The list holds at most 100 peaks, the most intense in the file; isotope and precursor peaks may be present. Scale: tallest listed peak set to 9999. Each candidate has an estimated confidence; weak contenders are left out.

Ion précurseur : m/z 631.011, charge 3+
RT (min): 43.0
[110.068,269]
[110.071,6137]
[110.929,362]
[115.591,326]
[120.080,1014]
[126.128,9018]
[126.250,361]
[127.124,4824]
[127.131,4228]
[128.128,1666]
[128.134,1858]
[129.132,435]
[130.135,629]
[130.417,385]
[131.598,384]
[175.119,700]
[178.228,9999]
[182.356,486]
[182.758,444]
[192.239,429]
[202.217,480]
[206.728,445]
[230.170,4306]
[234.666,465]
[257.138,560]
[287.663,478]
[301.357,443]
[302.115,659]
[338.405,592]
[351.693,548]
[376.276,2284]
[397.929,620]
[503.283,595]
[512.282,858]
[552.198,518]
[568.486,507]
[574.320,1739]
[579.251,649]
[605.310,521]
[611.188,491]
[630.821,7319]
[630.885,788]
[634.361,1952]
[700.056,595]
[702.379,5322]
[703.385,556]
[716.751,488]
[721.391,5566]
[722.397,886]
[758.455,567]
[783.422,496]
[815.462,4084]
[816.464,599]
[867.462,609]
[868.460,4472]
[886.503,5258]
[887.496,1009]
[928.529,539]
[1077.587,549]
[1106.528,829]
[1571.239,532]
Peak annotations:
y(1) 376.276
y(3) 634.361
y(4) 721.391
y(5) 868.460
b(2) 503.283
b(3) 574.320
b(4) 702.379
b(5) 815.462
b(6) 886.503
b(7)++ 512.282
y(4)-H2O 703.385
immonium H 110.071
immonium F 120.080
tag ion 230.170
reporter ion 126.128
reporter ion 127.124
reporter ion 127.131
reporter ion 128.128
reporter ion 128.134
reporter ion 129.132
reporter ion 130.135
y(4) 13C 722.397
b(5) 13C 816.464
Matches: {"[TMT6plex]-IC[Carbamidomethyl]AQLAHFSEEK[TMT6plex]": 0.99}
PTMs: a TMT 6/10/11-plex tag on the N-terminus, carbamidomethylation on C2 and a TMT 6/10/11-plex tag on K12 | Formula: C78[13C]8H137N19[15N]2O24S | Theoretical neutral mass: 1890.0075 Da | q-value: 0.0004 | Protein: Bromodomain adjacent to zinc finger domain protein 1A (Baz1a, F1M4U9) | Position in protein: 928-939 | Order not fixed by the main ion series: I1-C2

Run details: The sample originates from Rattus norvegicus. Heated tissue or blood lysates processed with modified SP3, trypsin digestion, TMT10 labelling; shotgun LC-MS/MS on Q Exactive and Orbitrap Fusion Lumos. The proteins underwent trypsin digestion. Peptides were fragmented with HCD.